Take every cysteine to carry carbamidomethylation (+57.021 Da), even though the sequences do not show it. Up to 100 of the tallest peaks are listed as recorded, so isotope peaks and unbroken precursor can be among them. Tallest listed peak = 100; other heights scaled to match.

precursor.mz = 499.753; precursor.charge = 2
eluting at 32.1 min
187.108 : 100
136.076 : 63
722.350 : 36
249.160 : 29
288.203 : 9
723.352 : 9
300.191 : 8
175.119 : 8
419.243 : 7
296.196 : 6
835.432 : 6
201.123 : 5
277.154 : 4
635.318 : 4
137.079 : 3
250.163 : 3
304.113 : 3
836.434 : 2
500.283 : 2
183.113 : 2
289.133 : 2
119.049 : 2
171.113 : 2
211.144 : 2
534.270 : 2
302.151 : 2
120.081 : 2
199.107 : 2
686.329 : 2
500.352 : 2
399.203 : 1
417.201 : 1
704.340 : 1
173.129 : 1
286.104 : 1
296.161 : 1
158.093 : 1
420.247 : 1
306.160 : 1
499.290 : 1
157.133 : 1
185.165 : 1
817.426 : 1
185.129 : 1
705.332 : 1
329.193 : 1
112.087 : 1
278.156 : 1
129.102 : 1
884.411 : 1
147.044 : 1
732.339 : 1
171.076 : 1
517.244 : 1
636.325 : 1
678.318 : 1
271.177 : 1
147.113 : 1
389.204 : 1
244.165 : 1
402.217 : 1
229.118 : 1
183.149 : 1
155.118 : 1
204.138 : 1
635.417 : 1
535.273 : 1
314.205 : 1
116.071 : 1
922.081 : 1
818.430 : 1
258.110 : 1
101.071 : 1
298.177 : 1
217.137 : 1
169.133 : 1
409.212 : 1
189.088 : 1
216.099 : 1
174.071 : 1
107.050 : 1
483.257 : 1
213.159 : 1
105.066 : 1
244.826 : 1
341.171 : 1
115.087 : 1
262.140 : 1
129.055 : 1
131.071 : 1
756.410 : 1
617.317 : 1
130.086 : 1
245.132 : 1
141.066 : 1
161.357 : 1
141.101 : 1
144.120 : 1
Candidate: YLSTDLMR (high, 99%)
PTMs: none | Molecular formula: C43H71N11O14S | Bonds covered: 7 of 7 | Residues the ladder does not order: none
Ion assignments:
136.076 immonium Y
722.350 y6
249.160 a2
723.352 y6 13C
175.119 y1
419.243 y3
835.432 y7
201.123 internal-LS
277.154 b2
635.318 y5
137.079 immonium Y 13C
250.163 a2 13C
304.113 internal-STD
836.434 y7 13C
183.113 internal-LS-H2O
289.133 y2-NH3
534.270 y4
417.201 internal-LSTD
704.340 y6-H2O
173.129 internal-LS-CO
286.104 internal-STD-H2O
158.093 y1-NH3
420.247 y3 13C
306.160 y2
817.426 y7-H2O
112.087 immonium R-NH3
278.156 b2 13C
171.076 internal-ST-H2O
517.244 y4-NH3
636.325 y5 13C
402.217 y3-NH3
229.118 internal-DL
535.273 y4 13C
818.430 y7-H2O 13C
217.137 internal-LM-CO
409.212 y7-H2O^2
189.088 internal-ST
245.132 internal-LM

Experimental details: The digesting enzyme was trypsin. Data were collected with HCD fragmentation on Q Exactive HF.